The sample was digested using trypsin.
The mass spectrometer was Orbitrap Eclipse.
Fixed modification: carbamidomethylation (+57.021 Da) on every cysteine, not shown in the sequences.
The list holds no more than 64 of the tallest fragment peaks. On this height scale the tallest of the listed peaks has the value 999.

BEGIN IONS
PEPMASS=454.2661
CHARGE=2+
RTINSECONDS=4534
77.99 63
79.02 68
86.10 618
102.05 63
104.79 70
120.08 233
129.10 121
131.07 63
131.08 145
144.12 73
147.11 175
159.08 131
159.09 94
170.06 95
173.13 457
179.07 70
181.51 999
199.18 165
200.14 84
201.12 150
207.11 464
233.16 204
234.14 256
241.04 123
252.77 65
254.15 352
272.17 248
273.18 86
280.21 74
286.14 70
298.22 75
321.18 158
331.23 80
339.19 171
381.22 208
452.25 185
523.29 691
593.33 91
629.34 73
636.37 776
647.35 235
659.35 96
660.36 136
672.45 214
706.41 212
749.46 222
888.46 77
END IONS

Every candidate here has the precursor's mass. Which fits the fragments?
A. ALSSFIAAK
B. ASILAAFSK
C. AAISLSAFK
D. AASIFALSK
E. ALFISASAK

Answer: B, ASILAAFSK. b and y ions matched to peaks: 2 for A, 8 for B, 2 for C, 2 for D and 1 for E.

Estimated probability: 0.99
Interpreted peaks:
86.10	imm(L/I)
120.08	imm(F)
129.10	y1-H2O
131.08	a2
147.11	y1
159.08	b2
173.13	internal-SI-CO
201.12	internal-SI
234.14	y2
254.15	b3-H2O
298.22	internal-ILA
381.22	y3
452.25	y4
523.29	y5
636.37	y6
749.46	y7